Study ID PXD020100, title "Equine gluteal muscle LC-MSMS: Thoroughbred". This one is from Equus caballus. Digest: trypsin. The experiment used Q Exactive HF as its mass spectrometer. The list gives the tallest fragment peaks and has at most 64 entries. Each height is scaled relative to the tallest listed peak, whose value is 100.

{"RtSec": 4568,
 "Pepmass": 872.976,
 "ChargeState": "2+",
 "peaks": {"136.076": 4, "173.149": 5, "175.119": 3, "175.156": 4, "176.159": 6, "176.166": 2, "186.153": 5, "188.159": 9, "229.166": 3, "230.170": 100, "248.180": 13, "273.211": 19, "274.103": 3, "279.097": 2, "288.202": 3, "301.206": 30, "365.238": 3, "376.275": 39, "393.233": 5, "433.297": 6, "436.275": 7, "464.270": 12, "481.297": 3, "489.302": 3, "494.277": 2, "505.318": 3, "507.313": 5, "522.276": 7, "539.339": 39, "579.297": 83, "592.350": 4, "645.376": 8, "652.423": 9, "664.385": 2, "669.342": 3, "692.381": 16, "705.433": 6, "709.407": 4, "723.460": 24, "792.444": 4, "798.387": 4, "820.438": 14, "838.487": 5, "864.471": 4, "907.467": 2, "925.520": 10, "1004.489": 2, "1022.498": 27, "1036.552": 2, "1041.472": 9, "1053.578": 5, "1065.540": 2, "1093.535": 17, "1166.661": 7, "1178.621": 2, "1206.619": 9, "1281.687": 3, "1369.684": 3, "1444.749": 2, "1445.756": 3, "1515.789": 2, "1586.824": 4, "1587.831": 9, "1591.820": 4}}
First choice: [TMT6plex]-AYDLQSDAIYK[TMT6plex] (confident)
PTMs: a TMT 6/10/11-plex tag on the N-terminus and a TMT 6/10/11-plex tag on K11
Molecular formula: C74[13C]8H127N15[15N]2O24
Monoisotopic mass: 1743.9449 Da
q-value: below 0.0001
Protein: Nebulin (NEB, F6U1P4)
Taxon: Equus caballus
Neutral mass: 1743.937 Da
Ions assigned: imm(Y) at 136.076; whole tag at 230.170; a1 at 273.211; internal-SDA at 274.103; internal-YD at 279.097; b1 at 301.206; y1 at 376.275; a2 at 436.275; b2 at 464.270; y2 at 539.339; b3 at 579.297; y3 at 652.423; a4 at 664.385; b4 at 692.381; y4 at 723.460; a5 at 792.444; b5 at 820.438; y5 at 838.487; precursor-NH3^2 at 864.471; b6 at 907.467; y6 at 925.520; b7-H2O at 1004.489; b7 at 1022.498; y7-NH3 at 1036.552; y7 at 1053.578; a8 at 1065.540; b8 at 1093.535; y8 at 1166.661; a9 at 1178.621; b9 at 1206.619; y9 at 1281.687; b10 at 1369.684; y10 at 1444.749; y10 iso1 at 1445.756